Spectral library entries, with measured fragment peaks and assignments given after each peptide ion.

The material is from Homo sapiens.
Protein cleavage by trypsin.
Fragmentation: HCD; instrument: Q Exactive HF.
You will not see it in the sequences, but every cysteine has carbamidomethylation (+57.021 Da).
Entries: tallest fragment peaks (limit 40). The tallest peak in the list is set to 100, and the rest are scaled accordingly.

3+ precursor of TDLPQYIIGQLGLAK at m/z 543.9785
120.0806 : 30
129.0653 : 7
129.1019 : 21 <y_1-H2O>
130.0861 : 14 <y_1-NH3>
133.0855 : 31
135.0802 : 16
136.0752 : 69 <immonium Y>
138.0914 : 7
144.0805 : 16
147.1014 : 14
147.1122 : 23 <y_1>
163.1112 : 100
173.1279 : 7
175.1188 : 10
189.0865 : 9 <a_2>
201.1228 : 10 <y_2-NH3>
217.0818 : 13 <b_2>
218.1495 : 12 <y_2>
226.1180 : 47 <PQ internal>
228.2001 : 9
239.1049 : 8
299.1706 : 9 <IGQ internal>
330.1649 : 9 <b_3>
341.1251 : 17
341.1630 : 31
355.1047 : 24
355.1412 : 11
388.2539 : 23 <y_4>
389.1823 : 23 <PQY internal>
469.2776 : 7
501.3375 : 17 <y_5>
518.2237 : 7
555.2751 : 14 <b_5>
629.3942 : 7 <y_6>
686.4166 : 63 <y_7>
690.3438 : 7 <a_6>
718.3358 : 30 <b_6>
799.5013 : 45 <y_8>
924.4775 : 23
926.5078 : 7
How sure: 0.99

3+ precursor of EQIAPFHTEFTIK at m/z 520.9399
120.0806 : 60 <immonium F>
129.0656 : 44
129.1020 : 45 <y_1-H2O>
130.0861 : 31 <y_1-NH3>
133.0860 : 12
136.0756 : 37
147.1126 : 50 <y_1>
149.0446 : 30
157.1334 : 13
167.0552 : 25
175.1187 : 20
182.0811 : 13
183.1491 : 12
197.1282 : 18
199.1803 : 84
200.1390 : 18
212.1028 : 12
217.1334 : 23
223.0628 : 36
227.1752 : 100
240.0976 : 37 <b_2-H2O>
243.1336 : 14
260.1965 : 15 <y_2>
277.1179 : 95
281.0505 : 27
283.0473 : 20
295.1285 : 12
295.1644 : 32
299.0613 : 73
301.0584 : 53
346.9726 : 17
353.1816 : 13 <b_3-H2O>
417.0340 : 33
438.2333 : 24 <y_7++>
560.2938 : 26 <y_9++>
595.8117 : 14 <y_10++>
720.3778 : 13
738.4005 : 13 <y_6>
760.4164 : 13
875.4619 : 23 <y_7>
How sure: 0.99

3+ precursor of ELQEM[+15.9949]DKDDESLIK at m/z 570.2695
120.0809 : 11
129.0660 : 12
129.1024 : 60 <y_1-H2O>
130.0864 : 37 <y_1-NH3>
133.0609 : 10
136.0757 : 20
141.0660 : 9
147.1129 : 65 <y_1>
175.1190 : 21
187.1080 : 7
197.1286 : 100
209.1289 : 10
215.1393 : 59 <a_2>
225.1235 : 31 <b_2-H2O>
241.0816 : 7
242.1501 : 9 <LQ internal>
260.1971 : 20 <y_2>
351.2031 : 16
353.1821 : 13 <b_3-H2O>
379.1976 : 12
460.3121 : 11 <y_4>
474.2557 : 8 <y_8++>
483.5582 : 7
579.2793 : 7
589.3588 : 9 <y_5>
605.2886 : 12 <y_10++>
625.3204 : 7
628.8039 : 11
637.8119 : 8 <y_11-CH4SO++>
660.8030 : 14 <y_11-H2O++>
669.8091 : 12 <y_11++>
692.8347 : 8
693.3260 : 20
704.3818 : 8 <y_6>
716.8199 : 8
724.8305 : 8 <y_12-H2O++>
725.3274 : 30 <y_12-NH3++>
733.8366 : 9 <y_12++>
819.4109 : 18 <y_7>
1062.5364 : 8 <y_9>
How sure: 0.99